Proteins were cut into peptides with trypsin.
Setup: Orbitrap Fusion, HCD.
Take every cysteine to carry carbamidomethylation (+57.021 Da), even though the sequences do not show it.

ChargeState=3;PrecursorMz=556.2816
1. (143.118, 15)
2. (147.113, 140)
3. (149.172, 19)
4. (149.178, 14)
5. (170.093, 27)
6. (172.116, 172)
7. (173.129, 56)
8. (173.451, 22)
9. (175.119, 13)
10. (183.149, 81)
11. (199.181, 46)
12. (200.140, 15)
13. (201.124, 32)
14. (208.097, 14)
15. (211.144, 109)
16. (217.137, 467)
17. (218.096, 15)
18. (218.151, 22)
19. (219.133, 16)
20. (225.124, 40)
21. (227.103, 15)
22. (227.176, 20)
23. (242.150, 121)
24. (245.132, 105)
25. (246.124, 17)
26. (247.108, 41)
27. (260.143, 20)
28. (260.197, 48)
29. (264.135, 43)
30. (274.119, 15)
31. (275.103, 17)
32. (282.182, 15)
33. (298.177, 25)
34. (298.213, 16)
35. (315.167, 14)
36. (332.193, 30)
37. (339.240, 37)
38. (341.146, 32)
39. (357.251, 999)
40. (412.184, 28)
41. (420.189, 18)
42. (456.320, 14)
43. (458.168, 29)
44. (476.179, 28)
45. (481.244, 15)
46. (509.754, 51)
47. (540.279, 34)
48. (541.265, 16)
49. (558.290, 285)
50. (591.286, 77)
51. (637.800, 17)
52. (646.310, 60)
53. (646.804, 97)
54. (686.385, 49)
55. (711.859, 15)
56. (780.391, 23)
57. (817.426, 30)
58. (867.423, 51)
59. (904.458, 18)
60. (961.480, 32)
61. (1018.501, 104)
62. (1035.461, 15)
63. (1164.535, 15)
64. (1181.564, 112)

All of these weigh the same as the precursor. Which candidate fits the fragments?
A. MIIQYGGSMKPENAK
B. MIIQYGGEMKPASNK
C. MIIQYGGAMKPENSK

Final answer: A, MIIQYGGSMKPENAK.

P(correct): 99%
Annotation: 217.137 is a2; 558.290 is y5; 147.113 is y1; 242.150 is internal IQ; 1181.564 is y11; 245.132 is b2; 1018.501 is y10; 646.804 is y12-NH3²⁺; 591.286 is y11²⁺; 646.310 is y12-H2O²⁺; 509.754 is y10²⁺; 686.385 is y6; 199.181 is internal II-CO; 540.279 is y5-H2O; 341.146 is internal PEN; 961.480 is y9; 201.124 is y2-NH3; 332.193 is y3; 817.426 is y7; 412.184 is internal PENA; 218.151 is y2; 260.143 is internal MK; 227.176 is internal II; 904.458 is y8; 541.265 is y5-NH3; 200.140 is y2-H2O; 711.859 is y13²⁺; 481.244 is y9²⁺; 227.103 is internal PE; 1164.535 is y11-NH3; 315.167 is y3-NH3